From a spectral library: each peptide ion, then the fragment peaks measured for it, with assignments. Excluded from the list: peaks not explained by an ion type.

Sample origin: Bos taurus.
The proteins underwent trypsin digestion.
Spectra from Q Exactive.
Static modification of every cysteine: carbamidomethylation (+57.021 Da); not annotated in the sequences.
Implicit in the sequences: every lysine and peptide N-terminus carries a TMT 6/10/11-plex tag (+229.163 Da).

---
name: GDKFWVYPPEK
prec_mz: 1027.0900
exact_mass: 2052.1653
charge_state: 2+
productMz: [120.081,136.076,159.091,230.170,287.192,376.275,402.218,505.323,546.817,596.348,602.371,677.883,699.424,731.475,759.478,790.477,826.484,862.485,878.552,906.544,1064.629,1092.625,1163.697,1191.694,1326.756,1354.756]
abundance: [3,9,2,100,3,35,9,5,4,6,13,7,60,2,6,2,8,14,6,12,8,14,5,18,5,19]
assignment: ["immonium F","immonium Y","immonium W","tag ion","b_1","y_1","b_2","y_2","b_5^2","b_6^2","y_3","b_7^2","y_4","a_3","b_3","internal KFWV","y_9^2","y_5","a_4","b_4","a_5","b_5","a_6","b_6","a_7","b_7"]
Estimated probability: 0.99

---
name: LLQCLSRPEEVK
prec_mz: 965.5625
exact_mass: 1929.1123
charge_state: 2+
productMz: [101.071,112.087,230.170,315.259,343.254,356.146,376.275,428.342,456.338,475.344,556.403,584.397,593.853,604.388,663.871,716.432,728.396,744.424,777.930,794.440,830.481,857.516,944.545,956.557,957.050,1055.613,1073.616,1083.610,1100.654,1326.739,1346.740,1427.785,1455.790,1457.768,1474.782,1587.875]
abundance: [2,2,100,14,25,2,30,2,13,12,2,9,2,7,4,2,5,8,3,4,20,5,8,10,32,2,4,5,6,5,4,2,6,3,5,6]
assignment: ["immonium Q","immonium R-NH3","tag ion","a_1","b_1","internal PEE","y_1","a_2","b_2","y_2","a_3","b_3","y_8^2","y_3","b_9^2","a_4","b_10^2","b_4","b_11^2","y_11^2","y_5","b_5","b_6","precursor-H2O^2","precursor-NH3^2","y_7-H2O","y_7","b_7-NH3","b_7","b_9","y_9","a_10","b_10","y_10-NH3","y_10","y_11"]
Estimated probability: 0.99

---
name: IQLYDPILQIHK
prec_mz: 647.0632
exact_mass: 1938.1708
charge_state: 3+
productMz: [101.071,110.072,136.076,183.149,185.092,211.144,213.087,214.155,230.170,242.149,251.150,257.171,279.097,313.713,315.259,324.228,343.254,369.230,376.275,392.181,434.284,452.287,471.312,495.326,513.334,539.353,556.402,567.372,584.397,626.418,736.465,737.452,747.460,754.477,862.486,867.559,959.540,1044.627,1072.626,1077.698,1185.710,1313.758]
abundance: [11,41,50,24,6,12,5,4,69,15,3,36,13,6,8,4,14,8,72,5,6,3,33,3,74,6,5,2,36,24,4,9,13,15,100,11,8,5,18,4,6,3]
assignment: ["immonium Q","immonium H","immonium Y","internal PI-CO","internal DP-CO","internal PI","internal DP","internal QL-CO","tag ion","internal QL","internal IH","y_2^2","internal YD","y_3^2","a_1","internal PIL","b_1","y_4-NH3^2","y_1","internal LYD","y_5^2","internal PILQ","b_2","y_2-H2O","y_2","y_7^2","a_3","b_3-NH3","b_3","y_3","y_4-H2O","y_4-NH3","b_4","y_4","b_5","y_5","b_6","a_7","b_7","y_7","b_8","b_9"]
Estimated probability: 0.99

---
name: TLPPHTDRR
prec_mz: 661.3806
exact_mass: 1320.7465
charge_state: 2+
productMz: [110.072,112.087,158.092,175.119,230.170,303.222,331.218,444.303,446.245,523.342,547.293,652.376,775.471,876.516,991.545]
abundance: [44,10,16,82,100,6,10,3,19,3,5,10,3,16,7]
assignment: ["immonium H","immonium R-NH3","y_1-NH3","y_1","tag ion","a_1","b_1","b_2","y_3","b_3-H2O","y_4","precursor-H2O^2","b_5","b_6","b_7"]
Estimated probability: 0.98

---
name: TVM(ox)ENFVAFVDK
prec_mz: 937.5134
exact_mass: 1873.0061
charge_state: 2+
productMz: [102.055,120.081,230.171,303.224,331.218,358.267,376.276,402.292,412.277,430.287,491.303,513.324,577.322,590.373,642.367,678.369,706.366,737.443,756.409,808.478,820.403,903.478,905.512,907.548,928.507,929.003,939.486,967.477,1002.546,1054.613,1066.551,1073.584,1137.576,1168.661,1220.649,1279.690,1297.704,1319.724,1380.742,1434.755,1479.809,1498.752]
abundance: [2,19,94,11,28,2,69,27,2,18,16,8,2,10,8,2,3,13,11,17,3,12,100,6,3,3,2,4,10,4,4,8,3,4,4,2,2,3,4,6,2,2]
assignment: ["immonium E","immonium F","tag ion","a_1","b_1","y_1-H2O","y_1","a_2","b_2-H2O","b_2","y_2","b_3-CH4SO","b_3","y_3","b_4-CH4SO","a_4","b_4","y_4","b_5-CH4SO","y_5","b_5","b_6-CH4SO","precursor-CH4SO^2","y_6","precursor-H2O^2","precursor-NH3^2","a_6","b_6","b_7-CH4SO","y_7","b_7","b_8-CH4SO","b_8","y_8","b_9-CH4SO","y_9-H2O","y_9","b_10-CH4SO","y_10-CH4SO","b_11-CH4SO","y_11-CH4SO","b_11"]
Estimated probability: 0.99

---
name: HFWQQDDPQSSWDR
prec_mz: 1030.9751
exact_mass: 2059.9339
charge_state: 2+
productMz: [101.072,110.072,112.087,120.081,157.108,158.092,159.092,175.119,198.124,226.119,230.170,273.118,290.145,295.141,302.114,313.151,315.146,339.234,367.229,400.184,459.199,476.227,486.302,514.297,563.257,633.264,650.289,672.383,700.376,800.442,828.434,857.388,858.380,875.399,956.498,972.417,973.408,990.427,1021.977,1022.462,1071.521,1105.448,1169.511,1186.547,1216.491,1233.515,1344.544,1361.568,1547.639,1694.717,1886.836]
abundance: [2,4,3,1,1,4,7,41,2,7,58,3,3,1,2,3,1,14,36,2,2,2,7,22,2,1,3,4,9,1,7,5,6,100,3,1,1,10,2,5,10,2,2,33,1,3,2,3,5,6,1]
assignment: ["immonium Q","immonium H","immonium R-NH3","immonium F","y_1-H2O","y_1-NH3","immonium W","y_1","internal PQ-CO","internal PQ","tag ion","y_2-NH3","y_2","internal PQS-H2O","internal WD","internal PQS","internal WQ","a_1","b_1","internal PQSS","y_3-NH3","y_3","a_2","b_2","y_4","y_5-NH3","y_5","a_3","b_3","a_4","b_4","y_7-H2O","y_7-NH3","y_7","b_5","y_8-H2O","y_8-NH3","y_8","precursor-H2O^2","precursor-NH3^2","b_6","y_9","b_7-NH3","b_7","y_10-NH3","y_10","y_11-NH3","y_11","y_12","y_13","b_13"]
Estimated probability: 0.99